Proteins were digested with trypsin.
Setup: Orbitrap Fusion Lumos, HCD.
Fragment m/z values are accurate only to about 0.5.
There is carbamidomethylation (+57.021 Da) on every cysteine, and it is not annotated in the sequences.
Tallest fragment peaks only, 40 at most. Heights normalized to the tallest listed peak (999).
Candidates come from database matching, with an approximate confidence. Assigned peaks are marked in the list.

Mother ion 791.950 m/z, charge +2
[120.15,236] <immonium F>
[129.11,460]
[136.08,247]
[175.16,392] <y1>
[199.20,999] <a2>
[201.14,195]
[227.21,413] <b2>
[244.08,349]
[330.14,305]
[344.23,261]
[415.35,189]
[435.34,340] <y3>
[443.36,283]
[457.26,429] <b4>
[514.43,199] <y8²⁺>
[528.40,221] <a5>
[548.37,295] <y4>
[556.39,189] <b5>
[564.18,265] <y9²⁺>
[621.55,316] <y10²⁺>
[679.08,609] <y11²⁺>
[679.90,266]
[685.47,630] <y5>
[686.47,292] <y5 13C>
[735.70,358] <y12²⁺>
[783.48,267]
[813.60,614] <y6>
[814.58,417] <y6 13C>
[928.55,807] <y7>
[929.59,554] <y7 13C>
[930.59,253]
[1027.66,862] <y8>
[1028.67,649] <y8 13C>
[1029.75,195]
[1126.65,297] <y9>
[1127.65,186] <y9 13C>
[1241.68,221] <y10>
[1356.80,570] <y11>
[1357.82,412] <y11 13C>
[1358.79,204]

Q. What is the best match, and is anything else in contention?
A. LIDDVVDKHILFR, 99%

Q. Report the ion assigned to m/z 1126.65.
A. Identity of m/z 1126.65: y9 - the last 9 residues (VVDKHILFR), charge 1+.

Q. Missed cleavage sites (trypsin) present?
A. The enzyme failed to cut after K8, giving a count of 1.